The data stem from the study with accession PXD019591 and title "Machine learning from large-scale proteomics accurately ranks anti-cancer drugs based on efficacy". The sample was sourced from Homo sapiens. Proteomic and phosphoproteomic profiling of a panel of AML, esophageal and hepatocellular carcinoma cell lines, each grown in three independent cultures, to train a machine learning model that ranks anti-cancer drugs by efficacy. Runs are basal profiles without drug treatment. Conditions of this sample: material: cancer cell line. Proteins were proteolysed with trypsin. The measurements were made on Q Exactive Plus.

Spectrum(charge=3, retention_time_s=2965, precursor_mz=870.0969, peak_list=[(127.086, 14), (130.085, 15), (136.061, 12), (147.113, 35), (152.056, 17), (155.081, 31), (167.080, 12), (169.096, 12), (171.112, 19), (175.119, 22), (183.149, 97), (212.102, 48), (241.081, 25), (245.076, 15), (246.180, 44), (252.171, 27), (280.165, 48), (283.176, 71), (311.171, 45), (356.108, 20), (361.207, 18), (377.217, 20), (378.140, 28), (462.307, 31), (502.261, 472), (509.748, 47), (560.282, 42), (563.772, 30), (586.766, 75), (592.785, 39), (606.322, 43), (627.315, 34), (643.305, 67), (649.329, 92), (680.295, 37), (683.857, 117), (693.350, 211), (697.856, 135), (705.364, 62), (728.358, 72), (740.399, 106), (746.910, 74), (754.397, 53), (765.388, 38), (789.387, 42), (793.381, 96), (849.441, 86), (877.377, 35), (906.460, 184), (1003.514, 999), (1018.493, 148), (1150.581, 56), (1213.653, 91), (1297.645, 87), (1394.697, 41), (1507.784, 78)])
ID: LPTTDGAHPQPIS(ph)PIPGGVSSSGLSR, 90%
Modified residues: phosphorylation on S13
Molecular formula: C109H179N32O40P
Error: -0.2 ppm
Cleavages seen: 9 of 25
Measured neutral mass: 2607.269 Da
Stretches of unproven order: L1-H8, P9-Q10, P11-S13, P14-I15, G18-V19, S21-S25
Identified fragments: 127.086 [int. PG-CO]; 155.081 [int. PG]; 171.112 [int. GL]; 175.119 [y_1]; 183.149 [a_2]; 212.102 [int. PGG]; 311.171 [int. PGGV]; 378.140 [int. PIS(ph)]; 502.261 [y_11++]; 509.748 [b_10++]; 606.322 [y_6]; 649.329 [b_13-H3PO4++]; 693.350 [y_7]; 697.856 [b_14-H3PO4++]; 746.910 [y_16-H3PO4++]; 754.397 [b_15-H3PO4++]; 765.388 [a_8]; 793.381 [b_8]; 849.441 [y_9]; 906.460 [y_10]; 1003.514 [y_11]; 1018.493 [b_10]; 1150.581 [y_24-H3PO4++]; 1213.653 [y_13]; 1297.645 [b_13-H3PO4]; 1394.697 [b_14-H3PO4]; 1507.784 [b_15-H3PO4]